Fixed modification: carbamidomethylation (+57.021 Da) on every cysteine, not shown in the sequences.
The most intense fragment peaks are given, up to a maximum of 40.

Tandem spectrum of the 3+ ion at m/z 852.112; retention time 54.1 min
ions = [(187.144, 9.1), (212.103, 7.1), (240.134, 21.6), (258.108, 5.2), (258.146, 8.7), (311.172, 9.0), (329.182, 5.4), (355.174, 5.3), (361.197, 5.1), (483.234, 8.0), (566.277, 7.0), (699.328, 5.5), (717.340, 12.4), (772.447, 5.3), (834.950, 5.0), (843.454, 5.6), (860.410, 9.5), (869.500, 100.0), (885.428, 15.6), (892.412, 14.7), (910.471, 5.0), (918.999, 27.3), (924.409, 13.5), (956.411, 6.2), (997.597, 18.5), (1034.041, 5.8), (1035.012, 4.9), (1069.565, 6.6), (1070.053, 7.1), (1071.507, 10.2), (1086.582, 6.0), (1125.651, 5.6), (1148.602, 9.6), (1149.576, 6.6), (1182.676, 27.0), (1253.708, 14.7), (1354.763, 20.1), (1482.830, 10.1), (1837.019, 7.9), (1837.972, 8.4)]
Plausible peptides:
1) KESAATEPAWQTAGQKPGLQIWR with an M+1 precursor	good
Modifications: none
Formula: C114H177N33O34
Monoisotopic mass: 2552.3136 Da
Intensity explained: 74%
Bonds covered: 14 of 22
Precursor neutral mass: 2553.314 Da (M+1 peak)
Order not shown by the fragments: K1-E2, S3-A4, T6-E7, P8-A9, G18-I21, W22-R23
Fragment ions: 361.197 -> y2, 772.447 -> y6, 869.500 -> y7, 997.597 -> y8, 1125.651 -> y9, 1182.676 -> y10, 1253.708 -> y11, 1354.763 -> y12, 1482.830 -> y13, 834.950 -> y14++, 1837.019 -> y16, 918.999 -> y16++, 1034.041 -> y18++, 1069.565 -> y19++, 1148.602 -> y21++, 258.146 -> b2, 717.340 -> b7, 885.428 -> b9, 1071.507 -> b10, 910.471 -> y16-NH3++, 240.134 -> b2-H2O, 699.328 -> b7-H2O, 355.174 -> int. PAW, 483.234 -> int. PAWQ

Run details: Organism: Dreissena polymorpha. Proteolysis was carried out with trypsin. The mass spectrometer was Q Exactive.